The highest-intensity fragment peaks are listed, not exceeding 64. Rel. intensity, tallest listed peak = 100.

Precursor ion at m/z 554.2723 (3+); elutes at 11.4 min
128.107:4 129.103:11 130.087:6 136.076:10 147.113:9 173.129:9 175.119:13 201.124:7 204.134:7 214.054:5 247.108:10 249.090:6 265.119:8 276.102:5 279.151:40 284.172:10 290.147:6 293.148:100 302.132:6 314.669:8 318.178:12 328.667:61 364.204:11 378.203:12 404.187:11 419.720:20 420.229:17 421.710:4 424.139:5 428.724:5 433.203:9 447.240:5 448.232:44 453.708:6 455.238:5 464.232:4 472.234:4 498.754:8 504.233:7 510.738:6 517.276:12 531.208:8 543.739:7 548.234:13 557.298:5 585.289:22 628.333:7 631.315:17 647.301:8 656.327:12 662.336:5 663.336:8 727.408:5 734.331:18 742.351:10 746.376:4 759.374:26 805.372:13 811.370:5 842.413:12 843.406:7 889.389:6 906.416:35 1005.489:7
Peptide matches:
#1 RAGYHAVTASVDDNGK: confident
Modified residues: none; Chemical formula: C69H109N23O25; Monoisotopic mass: 1659.7965 Da; Error: -0.9 ppm; Protein's organism: Drosophila melanogaster; Stretches of unproven order: R1-Y4
Labelled peaks: 129.103 is y1-H2O, 130.087 is y1-NH3, 136.076 is Imm-Y, 147.113 is y1, 204.134 is y2, 293.148 is b5^2, 318.178 is y3, 328.667 is b6^2, 378.203 is b7^2, 419.720 is b8-H2O^2, 428.724 is b8^2, 433.203 is y4, 448.232 is b4, 453.708 is y9^2, 455.238 is b9-H2O^2, 498.754 is b10-H2O^2, 531.208 is y5-NH3, 548.234 is y5, 557.298 is b11^2, 585.289 is b5, 628.333 is a6, 647.301 is y6, 656.327 is b6, 734.331 is y7, 805.372 is y8, 889.389 is y9-NH3, 906.416 is y9, 1005.489 is y10
Further peaks fit a co-eluting peptide: VTM(ox)QNLNDR, 2+, precursor 553.77. Ions: 175.119 is y1, 201.124 is b2, 290.147 is y2, 404.187 is y3, 517.276 is y4, 631.315 is y5, 759.374 is y6

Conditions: Organism(s): Drosophila melanogaster. Conditions of this sample: material: larval hemolymph; genotype: fat body Mgat2-V5-TurboID (Golgi-targeted); treatment: wing disc ablation. Enzyme used for proteolysis: trypsin. Recorded with HCD fragmentation (instrument: Q Exactive).